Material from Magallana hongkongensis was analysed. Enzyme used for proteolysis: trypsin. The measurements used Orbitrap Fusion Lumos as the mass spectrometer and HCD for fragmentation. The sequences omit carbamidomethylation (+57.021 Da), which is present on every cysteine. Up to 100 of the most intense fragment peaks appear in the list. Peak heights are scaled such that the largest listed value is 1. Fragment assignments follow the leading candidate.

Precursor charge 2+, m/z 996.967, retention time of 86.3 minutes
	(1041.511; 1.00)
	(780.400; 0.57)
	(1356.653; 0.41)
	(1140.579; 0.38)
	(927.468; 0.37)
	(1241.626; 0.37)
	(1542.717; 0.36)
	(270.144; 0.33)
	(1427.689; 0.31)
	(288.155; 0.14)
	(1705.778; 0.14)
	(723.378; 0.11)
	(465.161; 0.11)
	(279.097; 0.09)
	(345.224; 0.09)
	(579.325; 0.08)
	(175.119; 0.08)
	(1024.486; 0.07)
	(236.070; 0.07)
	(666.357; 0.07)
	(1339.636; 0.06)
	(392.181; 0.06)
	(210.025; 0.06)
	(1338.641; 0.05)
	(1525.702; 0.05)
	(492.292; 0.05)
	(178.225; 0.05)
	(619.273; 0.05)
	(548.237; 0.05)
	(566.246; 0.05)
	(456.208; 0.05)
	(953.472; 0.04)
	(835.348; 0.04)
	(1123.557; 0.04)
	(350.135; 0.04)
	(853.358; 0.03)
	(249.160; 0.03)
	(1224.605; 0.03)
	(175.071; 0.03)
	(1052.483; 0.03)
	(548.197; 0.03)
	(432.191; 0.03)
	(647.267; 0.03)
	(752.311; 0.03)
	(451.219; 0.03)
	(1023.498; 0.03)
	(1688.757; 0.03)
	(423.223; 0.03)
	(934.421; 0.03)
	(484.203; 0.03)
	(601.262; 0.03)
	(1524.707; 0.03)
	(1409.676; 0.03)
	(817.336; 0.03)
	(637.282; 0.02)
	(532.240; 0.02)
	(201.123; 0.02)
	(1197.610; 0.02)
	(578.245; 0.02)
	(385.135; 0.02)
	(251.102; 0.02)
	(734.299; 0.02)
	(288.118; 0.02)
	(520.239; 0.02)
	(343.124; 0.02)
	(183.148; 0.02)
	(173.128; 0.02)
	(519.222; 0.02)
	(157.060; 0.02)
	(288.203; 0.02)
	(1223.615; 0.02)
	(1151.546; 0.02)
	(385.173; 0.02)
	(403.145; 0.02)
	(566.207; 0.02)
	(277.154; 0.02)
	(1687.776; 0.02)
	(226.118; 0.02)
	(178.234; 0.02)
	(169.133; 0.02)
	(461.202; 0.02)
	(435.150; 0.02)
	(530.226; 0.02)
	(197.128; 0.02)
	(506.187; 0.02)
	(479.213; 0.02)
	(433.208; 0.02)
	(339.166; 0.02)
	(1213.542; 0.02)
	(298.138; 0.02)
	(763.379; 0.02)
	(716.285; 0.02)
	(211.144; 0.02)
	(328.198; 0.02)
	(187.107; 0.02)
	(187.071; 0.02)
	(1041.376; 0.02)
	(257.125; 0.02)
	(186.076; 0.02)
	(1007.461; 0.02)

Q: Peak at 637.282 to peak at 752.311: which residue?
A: Difference 115.029, in line with aspartate (D) (residue mass 115.027).

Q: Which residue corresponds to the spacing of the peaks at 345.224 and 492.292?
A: Gap: 147.068 | Match: phenylalanine (F) | Residue mass: 147.068

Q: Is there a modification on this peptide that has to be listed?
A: Modifications to report: none.

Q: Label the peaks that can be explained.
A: 175.119 = y1 +R; 288.203 = y2 +L; 345.224 = y3 +G; 492.292 = y4 +F; 579.325 = y5 +S; 666.357 = y6 +S; 723.378 = y7 +G; 780.400 = y8 +G; 927.468 = y9 +F; 1041.511 = y10 +N; 1140.579 = y11 +V; 1241.626 = y12 +T; 1356.653 = y13 +D; 1427.689 = y14 +A; 1542.717 = y15 +D; 1705.778 = y16 +Y; 175.071 = b2 +SS; 288.155 = b3 +I; 451.219 = b4 +Y; 566.246 = b5 +D; 637.282 = b6 +A; 752.311 = b7 +D; 853.358 = b8 +T; 1213.542 = b11 +VNF; 328.198 = y3-NH3; 763.379 = y8-NH3; 1023.498 = y10-H2O; 1024.486 = y10-NH3; 1123.557 = y11-NH3; 1223.615 = y12-H2O; 1224.605 = y12-NH3; 1338.641 = y13-H2O; 1339.636 = y13-NH3; 1409.676 = y14-H2O; 1524.707 = y15-H2O; 1525.702 = y15-NH3; 1687.776 = y16-H2O; 1688.757 = y16-NH3; 157.060 = b2-H2O; 270.144 = b3-H2O; 433.208 = b4-H2O; 548.237 = b5-H2O; 619.273 = b6-H2O; 734.299 = b7-H2O; 835.348 = b8-H2O; 934.421 = b9-H2O; 423.223 = a4; 173.128 = internal SI-CO; 187.071 = internal DA; 201.123 = internal SI; 249.160 = internal IY-CO; 251.102 = internal YD-CO; 277.154 = internal IY; 279.097 = internal YD; 288.118 = internal ADT; 350.135 = internal YDA; 392.181 = internal IYD; 403.145 = internal DADT; 465.161 = internal YDAD; 479.213 = internal SIYD

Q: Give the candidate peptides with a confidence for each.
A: SSIYDADTVNFGGSSFGLR
Confidence in the match: 99%

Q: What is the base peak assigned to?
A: m/z 1041.511 represents y10, namely the last 10 residues (NFGGSSFGLR), charge 1+.

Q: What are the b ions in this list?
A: b2, b3, b4, b5, b6, b7, b8 and b11.

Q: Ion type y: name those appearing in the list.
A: y1, y2, y3, y4, y5, y6, y7, y8, y9, y10, y11, y12, y13, y14, y15 and y16.

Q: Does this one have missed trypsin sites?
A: No site was missed.